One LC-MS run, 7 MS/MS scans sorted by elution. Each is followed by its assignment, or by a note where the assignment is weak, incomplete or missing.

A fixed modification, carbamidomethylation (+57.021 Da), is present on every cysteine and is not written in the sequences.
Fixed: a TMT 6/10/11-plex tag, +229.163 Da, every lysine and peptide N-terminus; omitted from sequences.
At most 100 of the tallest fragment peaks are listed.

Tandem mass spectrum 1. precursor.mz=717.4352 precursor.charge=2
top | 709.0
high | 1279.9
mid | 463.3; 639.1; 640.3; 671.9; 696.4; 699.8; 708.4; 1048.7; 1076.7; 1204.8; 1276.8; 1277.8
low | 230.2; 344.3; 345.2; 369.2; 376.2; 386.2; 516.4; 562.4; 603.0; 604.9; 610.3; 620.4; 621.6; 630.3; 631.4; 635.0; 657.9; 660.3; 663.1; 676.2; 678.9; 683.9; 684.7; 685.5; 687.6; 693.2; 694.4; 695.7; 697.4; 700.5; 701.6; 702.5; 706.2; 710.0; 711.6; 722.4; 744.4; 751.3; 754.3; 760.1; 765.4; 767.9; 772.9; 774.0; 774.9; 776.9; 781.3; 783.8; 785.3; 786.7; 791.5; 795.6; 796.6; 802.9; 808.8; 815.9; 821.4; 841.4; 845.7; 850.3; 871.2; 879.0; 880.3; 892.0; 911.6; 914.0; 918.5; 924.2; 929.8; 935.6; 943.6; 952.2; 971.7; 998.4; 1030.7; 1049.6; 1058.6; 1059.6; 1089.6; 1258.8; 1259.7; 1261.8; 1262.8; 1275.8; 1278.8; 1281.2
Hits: {"RLNVCVSK": "95%"}
Theoretical neutral mass: 1432.8590 Da; Explained intensity: 16%; Observed mass: 1432.856 Da; Residues whose order the peaks leave open: none
Explained peaks: 376.2 = y1; 386.2 = b1; 463.3 = y2; 562.4 = y3; 694.4 = b4-18; 708.4 = prec-18^2; 722.4 = y4; 821.4 = y5; 918.5 = y6-17; 935.6 = y6; 971.7 = b6; 1048.7 = y7; 1049.6 = y7 M+1; 1058.6 = b7; 1059.6 = b7 M+1

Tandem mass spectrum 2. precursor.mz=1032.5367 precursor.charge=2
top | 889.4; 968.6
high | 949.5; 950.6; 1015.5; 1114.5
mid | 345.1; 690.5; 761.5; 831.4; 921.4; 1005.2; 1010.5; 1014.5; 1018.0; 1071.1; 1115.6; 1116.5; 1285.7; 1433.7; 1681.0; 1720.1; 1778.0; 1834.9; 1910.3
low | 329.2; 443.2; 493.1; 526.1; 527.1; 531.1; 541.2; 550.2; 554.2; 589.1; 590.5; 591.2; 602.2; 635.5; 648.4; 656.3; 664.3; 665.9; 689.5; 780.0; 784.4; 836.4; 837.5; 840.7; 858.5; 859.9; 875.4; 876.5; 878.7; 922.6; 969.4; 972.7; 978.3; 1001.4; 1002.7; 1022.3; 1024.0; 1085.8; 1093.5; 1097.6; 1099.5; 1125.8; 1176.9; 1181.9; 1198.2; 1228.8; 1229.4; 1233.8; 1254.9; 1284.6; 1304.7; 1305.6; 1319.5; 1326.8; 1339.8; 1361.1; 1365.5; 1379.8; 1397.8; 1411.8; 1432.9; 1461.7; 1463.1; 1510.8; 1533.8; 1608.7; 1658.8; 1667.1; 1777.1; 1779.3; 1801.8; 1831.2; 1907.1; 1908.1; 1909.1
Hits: unassigned
Observed mass: 2063.059 Da

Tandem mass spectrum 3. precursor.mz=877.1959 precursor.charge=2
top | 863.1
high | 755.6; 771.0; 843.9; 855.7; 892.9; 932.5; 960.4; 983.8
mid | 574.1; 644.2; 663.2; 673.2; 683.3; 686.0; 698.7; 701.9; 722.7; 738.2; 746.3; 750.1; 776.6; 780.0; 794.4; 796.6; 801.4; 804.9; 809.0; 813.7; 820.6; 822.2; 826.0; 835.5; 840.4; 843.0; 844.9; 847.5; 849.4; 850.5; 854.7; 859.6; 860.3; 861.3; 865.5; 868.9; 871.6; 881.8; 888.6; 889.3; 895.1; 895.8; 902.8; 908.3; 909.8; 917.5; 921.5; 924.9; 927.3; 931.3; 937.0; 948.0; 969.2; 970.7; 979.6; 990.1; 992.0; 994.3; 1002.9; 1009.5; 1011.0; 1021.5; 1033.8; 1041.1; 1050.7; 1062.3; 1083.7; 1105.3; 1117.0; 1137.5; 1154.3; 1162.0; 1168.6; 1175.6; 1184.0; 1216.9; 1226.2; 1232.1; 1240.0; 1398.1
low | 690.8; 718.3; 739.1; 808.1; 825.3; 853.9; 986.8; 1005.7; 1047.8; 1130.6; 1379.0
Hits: no reliable match
Observed mass: 1752.377 Da

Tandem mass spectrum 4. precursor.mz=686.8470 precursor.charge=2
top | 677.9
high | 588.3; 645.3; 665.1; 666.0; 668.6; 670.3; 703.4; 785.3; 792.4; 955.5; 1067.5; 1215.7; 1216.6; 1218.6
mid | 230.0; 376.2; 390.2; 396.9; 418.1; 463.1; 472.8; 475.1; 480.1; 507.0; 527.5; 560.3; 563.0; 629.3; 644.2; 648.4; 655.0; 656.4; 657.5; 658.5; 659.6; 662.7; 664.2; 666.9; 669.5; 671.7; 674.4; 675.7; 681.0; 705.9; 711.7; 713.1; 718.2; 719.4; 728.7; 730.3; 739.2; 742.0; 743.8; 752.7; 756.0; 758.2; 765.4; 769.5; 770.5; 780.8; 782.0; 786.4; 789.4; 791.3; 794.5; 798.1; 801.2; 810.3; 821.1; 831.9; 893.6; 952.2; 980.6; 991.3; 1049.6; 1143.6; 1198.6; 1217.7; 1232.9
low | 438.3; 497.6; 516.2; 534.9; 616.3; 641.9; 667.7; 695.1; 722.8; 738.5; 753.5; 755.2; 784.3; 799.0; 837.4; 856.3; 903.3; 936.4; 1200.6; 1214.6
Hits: {"GMGLGFTSSMR": "99%"}
Theoretical neutral mass: 1371.6842 Da; Explained intensity: 24%; Observed mass: 1371.679 Da; Residues whose order the peaks leave open: G1-M2
Explained peaks: 390.2 = a2; 418.1 = b2; 475.1 = b3; 480.1 = y4; 588.3 = b4; 645.3 = b5; 677.9 = prec-18^2; 785.3 = y7; 786.4 = y7 M+1; 792.4 = b6; 955.5 = y9; 980.6 = b8; 1067.5 = b9; 1198.6 = b10

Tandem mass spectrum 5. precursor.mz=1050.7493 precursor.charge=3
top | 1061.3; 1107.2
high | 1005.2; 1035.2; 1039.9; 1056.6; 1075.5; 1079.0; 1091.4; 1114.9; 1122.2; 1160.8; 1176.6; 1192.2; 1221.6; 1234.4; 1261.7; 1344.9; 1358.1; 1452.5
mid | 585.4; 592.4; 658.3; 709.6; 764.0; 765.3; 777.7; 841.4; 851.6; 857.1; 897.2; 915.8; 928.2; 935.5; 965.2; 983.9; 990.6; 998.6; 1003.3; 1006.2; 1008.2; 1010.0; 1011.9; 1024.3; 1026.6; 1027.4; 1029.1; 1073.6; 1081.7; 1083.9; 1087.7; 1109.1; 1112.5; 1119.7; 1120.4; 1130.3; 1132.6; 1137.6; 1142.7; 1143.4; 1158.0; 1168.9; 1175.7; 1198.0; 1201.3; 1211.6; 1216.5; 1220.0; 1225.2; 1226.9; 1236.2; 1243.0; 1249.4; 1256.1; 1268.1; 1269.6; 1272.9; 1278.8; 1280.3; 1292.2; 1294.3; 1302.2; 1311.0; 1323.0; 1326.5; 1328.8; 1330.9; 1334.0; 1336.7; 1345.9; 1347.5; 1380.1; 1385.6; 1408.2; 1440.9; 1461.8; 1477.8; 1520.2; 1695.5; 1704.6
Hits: none found
Observed mass: 3149.226 Da

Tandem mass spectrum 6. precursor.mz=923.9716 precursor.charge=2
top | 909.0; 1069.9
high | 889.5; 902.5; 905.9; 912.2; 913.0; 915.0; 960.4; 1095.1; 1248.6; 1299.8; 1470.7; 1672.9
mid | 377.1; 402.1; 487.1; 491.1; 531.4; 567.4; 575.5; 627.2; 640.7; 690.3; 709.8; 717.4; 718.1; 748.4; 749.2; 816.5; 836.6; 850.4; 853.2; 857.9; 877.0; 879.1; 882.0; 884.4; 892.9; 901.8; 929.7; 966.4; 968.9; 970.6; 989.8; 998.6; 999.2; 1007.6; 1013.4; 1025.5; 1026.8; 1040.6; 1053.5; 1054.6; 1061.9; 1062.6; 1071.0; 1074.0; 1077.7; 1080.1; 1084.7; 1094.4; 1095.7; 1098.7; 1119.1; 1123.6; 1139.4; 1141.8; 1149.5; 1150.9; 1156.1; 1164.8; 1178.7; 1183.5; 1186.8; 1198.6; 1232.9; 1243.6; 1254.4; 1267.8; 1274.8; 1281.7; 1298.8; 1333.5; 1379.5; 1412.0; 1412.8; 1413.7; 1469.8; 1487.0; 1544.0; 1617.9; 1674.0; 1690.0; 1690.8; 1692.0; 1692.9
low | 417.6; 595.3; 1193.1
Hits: none found
Observed mass: 1845.929 Da

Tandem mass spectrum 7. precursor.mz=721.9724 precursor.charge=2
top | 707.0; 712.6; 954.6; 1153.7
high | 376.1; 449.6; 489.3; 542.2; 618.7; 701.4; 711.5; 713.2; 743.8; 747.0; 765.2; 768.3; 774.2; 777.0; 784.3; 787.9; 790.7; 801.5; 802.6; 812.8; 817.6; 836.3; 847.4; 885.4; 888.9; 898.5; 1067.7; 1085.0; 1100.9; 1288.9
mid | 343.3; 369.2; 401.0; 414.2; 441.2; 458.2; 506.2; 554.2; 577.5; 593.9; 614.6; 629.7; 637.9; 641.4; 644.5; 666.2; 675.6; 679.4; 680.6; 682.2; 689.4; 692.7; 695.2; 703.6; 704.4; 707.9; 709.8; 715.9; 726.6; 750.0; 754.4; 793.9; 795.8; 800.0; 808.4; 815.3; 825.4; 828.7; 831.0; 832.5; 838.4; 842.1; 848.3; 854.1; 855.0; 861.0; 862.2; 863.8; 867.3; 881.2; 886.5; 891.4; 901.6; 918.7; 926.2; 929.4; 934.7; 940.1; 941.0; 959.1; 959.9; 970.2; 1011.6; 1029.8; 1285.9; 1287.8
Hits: {"LAARLEALK": "55%", "something else": "45%"}
Observed mass: 1441.930 Da
Explained peaks: 343.3 = b1; 376.1 = y1; 414.2 = b2; 489.3 = y2; 641.4 = b4; 689.4 = y4; 713.2 = prec-18^2; 754.4 = b5; 802.6 = y5; 954.6 = b7; 1029.8 = y7; 1067.7 = b8; 1100.9 = y8

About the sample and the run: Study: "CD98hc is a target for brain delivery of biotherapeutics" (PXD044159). Species sampled: Homo sapiens. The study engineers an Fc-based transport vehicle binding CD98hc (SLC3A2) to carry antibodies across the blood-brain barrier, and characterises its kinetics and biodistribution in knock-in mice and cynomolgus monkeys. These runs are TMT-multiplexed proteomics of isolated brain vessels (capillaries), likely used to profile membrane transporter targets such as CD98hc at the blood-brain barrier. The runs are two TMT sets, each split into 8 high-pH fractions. Digestion of the proteins employed trypsin. The peptide ions were fragmented by CID; the mass spectrometer was Orbitrap Fusion. Fragment m/z values are accurate only to about 0.5.